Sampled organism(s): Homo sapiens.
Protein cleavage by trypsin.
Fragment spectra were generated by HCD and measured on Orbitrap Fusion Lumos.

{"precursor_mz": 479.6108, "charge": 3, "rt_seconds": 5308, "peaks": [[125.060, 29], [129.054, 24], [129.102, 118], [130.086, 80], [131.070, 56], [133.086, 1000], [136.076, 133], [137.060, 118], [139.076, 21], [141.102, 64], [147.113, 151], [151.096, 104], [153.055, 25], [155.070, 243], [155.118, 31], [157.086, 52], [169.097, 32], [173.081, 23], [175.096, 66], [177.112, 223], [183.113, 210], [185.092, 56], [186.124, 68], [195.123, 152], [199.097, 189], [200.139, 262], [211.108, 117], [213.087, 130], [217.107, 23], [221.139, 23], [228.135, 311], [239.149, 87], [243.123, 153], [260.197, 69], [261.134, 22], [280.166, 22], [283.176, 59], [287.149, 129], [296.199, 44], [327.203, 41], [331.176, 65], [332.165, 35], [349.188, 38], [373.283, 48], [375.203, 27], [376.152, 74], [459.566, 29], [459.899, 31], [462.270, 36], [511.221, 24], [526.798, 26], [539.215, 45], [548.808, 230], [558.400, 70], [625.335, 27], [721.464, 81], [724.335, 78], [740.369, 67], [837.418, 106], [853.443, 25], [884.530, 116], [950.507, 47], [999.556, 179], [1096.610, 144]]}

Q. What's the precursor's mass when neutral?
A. Evaluating 3 × (m/z − 1.00728) gives 1435.811 Da.

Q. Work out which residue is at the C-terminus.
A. Lysine, symbol K.

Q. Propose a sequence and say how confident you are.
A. LNLPDYYK[+57.0215]IIK
P(correct): 90%
Next best: nothing close

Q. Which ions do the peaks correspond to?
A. y1 = 147.113; y2 = 260.197; y3 = 373.283; y4 = 558.400; y5 = 721.464; y6 = 884.530; y7 = 999.556; y8 = 1096.610; y8++ = 548.808; b2 = 228.135; y1-H2O = 129.102; y1-NH3 = 130.086; b2-NH3 = 211.108; a2 = 200.139; internal PDY = 376.152; internal YK[+57.0215]I = 462.270; internal PDYY = 539.215; internal YYK[+57.0215]I = 625.335; internal PDYYK[+57.0215] = 724.335; internal PDYYK[+57.0215]I = 837.418; immonium Y = 136.076

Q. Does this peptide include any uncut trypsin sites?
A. None were missed.

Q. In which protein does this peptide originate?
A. Bromodomain-containing protein 4 (BRD4, O60885), residues 92 to 102.

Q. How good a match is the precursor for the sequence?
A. The calculated m/z comes out at 479.6098, for an error of +2.1 ppm.